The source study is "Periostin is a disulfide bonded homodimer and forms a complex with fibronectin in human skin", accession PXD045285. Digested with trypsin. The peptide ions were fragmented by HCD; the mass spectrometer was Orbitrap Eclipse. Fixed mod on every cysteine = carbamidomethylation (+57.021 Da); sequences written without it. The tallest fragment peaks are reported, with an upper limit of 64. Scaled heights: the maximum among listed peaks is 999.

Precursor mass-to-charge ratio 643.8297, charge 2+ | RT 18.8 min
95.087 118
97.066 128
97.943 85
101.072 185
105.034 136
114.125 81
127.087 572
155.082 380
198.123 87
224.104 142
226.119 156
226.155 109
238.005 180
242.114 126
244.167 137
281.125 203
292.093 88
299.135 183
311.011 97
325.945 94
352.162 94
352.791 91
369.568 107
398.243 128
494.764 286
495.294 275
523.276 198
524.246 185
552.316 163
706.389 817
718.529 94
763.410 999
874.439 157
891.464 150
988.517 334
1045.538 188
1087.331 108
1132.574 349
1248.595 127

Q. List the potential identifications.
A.
* GPSGPQGPGGPPGPK - high, 99%

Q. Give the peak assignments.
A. 101.07 is imm Q, 127.09 is a2, 155.08 is b2, 198.12 is PQ-CO internal, 224.10 is b3-H2O, 226.12 is PQ internal, 226.16 is y2-H2O, 242.11 is b3, 244.17 is y2, 281.13 is b4-H2O, 299.14 is b4, 398.24 is y4, 494.76 is y11 2+, 495.29 is y5, 523.28 is y12 2+, 524.25 is b6, 552.32 is y6, 706.39 is y8, 763.41 is y9, 874.44 is y10-NH3, 891.46 is y10, 988.52 is y11, 1045.54 is y12, 1132.57 is y13

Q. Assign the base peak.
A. m/z 763.410 corresponds to y9, i.e. the last 9 residues (GPGGPPGPK), charge 1+.

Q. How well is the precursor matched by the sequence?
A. Error +2.6 ppm vs. calculated m/z 643.8280.